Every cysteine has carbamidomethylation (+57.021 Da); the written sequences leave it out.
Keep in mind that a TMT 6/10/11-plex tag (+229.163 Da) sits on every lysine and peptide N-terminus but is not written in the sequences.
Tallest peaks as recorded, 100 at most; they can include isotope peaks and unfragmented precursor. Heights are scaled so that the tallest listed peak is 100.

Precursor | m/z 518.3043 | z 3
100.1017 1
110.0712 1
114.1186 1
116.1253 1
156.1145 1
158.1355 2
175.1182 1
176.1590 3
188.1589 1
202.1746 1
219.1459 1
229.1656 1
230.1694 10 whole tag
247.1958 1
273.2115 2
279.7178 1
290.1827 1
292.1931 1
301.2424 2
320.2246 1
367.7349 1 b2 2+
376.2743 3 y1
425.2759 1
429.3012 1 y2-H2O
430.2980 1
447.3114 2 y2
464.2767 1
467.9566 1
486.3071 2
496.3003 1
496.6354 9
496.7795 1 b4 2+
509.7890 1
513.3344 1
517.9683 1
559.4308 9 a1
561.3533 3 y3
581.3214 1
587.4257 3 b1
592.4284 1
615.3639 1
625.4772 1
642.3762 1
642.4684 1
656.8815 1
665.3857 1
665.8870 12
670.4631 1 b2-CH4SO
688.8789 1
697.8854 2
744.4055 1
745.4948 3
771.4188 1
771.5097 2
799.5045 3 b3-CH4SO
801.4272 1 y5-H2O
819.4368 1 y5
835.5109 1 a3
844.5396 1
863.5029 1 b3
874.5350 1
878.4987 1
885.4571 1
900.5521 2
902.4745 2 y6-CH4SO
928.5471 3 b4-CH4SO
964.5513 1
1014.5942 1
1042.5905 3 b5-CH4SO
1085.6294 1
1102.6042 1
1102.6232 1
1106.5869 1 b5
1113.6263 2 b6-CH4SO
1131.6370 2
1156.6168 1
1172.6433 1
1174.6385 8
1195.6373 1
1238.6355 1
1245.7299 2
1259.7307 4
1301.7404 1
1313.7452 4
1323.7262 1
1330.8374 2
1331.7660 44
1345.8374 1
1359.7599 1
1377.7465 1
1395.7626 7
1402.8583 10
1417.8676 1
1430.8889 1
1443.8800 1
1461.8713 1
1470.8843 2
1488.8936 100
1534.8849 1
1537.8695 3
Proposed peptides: {"KM(ox)EENAK": "highly likely"}
Mods: oxidation on M2
Molecular formula: C58[13C]12H120N13[15N]3O20S
Mass error: +0.7 ppm
Intensity explained: 16%
Protein match: EF-hand domain-containing protein (NEMVEDRAFT_v1g131227, A7STK5)
Precursor neutral mass: 1551.891 Da
Residues whose order the peaks leave open: none

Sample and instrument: Sample species: Nematostella vectensis. Recorded for this sample: material: decellularized mesoglea (extracellular matrix). Proteolysis: trypsin. Data acquired on Q Exactive.